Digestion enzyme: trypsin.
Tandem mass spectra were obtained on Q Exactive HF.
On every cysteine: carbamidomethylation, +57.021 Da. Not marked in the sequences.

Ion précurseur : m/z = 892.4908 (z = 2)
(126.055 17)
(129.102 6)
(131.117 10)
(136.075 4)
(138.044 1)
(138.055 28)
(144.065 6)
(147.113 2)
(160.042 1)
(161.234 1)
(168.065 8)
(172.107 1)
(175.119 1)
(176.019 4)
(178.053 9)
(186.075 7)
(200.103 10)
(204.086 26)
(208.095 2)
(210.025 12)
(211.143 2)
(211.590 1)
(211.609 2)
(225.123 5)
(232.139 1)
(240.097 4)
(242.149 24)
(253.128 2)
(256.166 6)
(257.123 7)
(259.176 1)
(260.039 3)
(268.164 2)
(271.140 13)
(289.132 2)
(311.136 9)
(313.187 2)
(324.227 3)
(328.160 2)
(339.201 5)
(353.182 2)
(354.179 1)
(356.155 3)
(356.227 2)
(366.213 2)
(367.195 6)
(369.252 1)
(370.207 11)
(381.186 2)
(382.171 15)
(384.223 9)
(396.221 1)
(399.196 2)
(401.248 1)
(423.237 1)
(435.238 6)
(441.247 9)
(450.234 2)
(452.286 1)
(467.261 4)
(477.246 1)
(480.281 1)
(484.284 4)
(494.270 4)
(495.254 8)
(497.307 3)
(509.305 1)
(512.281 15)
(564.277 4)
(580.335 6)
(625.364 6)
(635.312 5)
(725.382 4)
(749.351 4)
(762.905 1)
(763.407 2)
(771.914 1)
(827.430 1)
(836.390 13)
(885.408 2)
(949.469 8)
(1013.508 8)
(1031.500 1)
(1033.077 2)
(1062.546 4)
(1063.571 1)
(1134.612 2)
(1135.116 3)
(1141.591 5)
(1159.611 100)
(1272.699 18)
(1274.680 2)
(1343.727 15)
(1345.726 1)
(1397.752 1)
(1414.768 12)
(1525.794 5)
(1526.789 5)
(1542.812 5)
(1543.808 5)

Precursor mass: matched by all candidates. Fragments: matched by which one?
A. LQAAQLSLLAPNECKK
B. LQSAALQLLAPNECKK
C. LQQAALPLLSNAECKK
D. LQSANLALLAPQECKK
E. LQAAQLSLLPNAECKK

C

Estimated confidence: 0.99
Ions assigned:
147.113  y1 +K
435.238  y3 +CK
564.277  y4 +E
635.312  y5 +A
749.351  y6 +N
836.390  y7 +S
949.469  y8 +L
1062.546  y9 +L
1159.611  y10 +P
1272.699  y11 +L
1343.727  y12 +A
1414.768  y13 +A
1542.812  y14 +Q
771.914  y14(2+)
242.149  b2 +LQ
370.207  b3 +Q
441.247  b4 +A
512.281  b5 +A
625.364  b6 +L
129.102  y1-18
1141.591  y10-18
1397.752  y13-17
1525.794  y14-17
762.905  y14-18(2+)
763.407  y14-17(2+)
827.430  y15-17(2+)
225.123  b2-17
353.182  b3-17
423.237  b4-18
494.270  b5-18
495.254  b5-17
484.284  a5
172.107  QA-28 internal
200.103  QA internal
211.143  LP internal
256.166  AAL internal
257.123  QQ internal
271.140  QAA internal
289.132  CK internal
324.227  LPL internal
328.160  QQA internal
384.223  QAAL internal
399.196  QQAA internal
1526.789  y14-17 iso1
1543.808  y14 iso1